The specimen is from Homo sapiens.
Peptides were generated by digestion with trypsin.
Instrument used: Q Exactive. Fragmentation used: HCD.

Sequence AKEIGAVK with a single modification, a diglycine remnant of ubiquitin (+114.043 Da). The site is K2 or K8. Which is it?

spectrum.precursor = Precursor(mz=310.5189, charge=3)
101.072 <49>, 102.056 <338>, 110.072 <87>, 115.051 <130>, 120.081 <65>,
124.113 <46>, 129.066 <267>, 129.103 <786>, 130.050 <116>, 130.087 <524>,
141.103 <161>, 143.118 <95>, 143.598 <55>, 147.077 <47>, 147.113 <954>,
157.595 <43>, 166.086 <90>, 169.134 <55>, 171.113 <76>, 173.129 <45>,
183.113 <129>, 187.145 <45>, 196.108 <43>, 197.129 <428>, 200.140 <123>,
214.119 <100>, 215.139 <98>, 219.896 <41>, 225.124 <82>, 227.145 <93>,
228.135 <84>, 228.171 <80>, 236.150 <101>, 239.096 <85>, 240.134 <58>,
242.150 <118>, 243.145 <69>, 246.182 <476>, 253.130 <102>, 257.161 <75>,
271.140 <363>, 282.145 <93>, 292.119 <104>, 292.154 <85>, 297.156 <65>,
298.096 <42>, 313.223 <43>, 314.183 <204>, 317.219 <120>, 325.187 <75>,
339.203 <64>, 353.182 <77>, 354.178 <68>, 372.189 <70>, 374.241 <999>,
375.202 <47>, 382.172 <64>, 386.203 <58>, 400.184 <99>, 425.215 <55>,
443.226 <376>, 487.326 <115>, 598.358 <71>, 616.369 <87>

The modification is assigned to K2: AK[GG]EIGAVK. Supporting ion data: y1 at 147.113, y2 at 246.182 and y4 at 374.241. Fit: K2, not K8.

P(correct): 0.99
Fragment ions: 147.113 y1 | 246.182 y2 | 317.219 y3 | 374.241 y4 | 487.326 y5 | 616.369 y6 | 314.183 b2 | 157.595 b2 2+ | 443.226 b3 | 129.103 y1-H2O | 130.087 y1-NH3 | 228.171 y2-H2O | 598.358 y6-H2O | 297.156 b2-NH3 | 425.215 b3-H2O | 101.072 internal GA-CO | 129.066 internal GA | 143.118 internal IG-CO | 171.113 internal IG | 228.135 internal GAV | 242.150 internal IGA | 354.178 internal K[GG]E-H2O | 372.189 internal K[GG]E | 102.056 Imm-E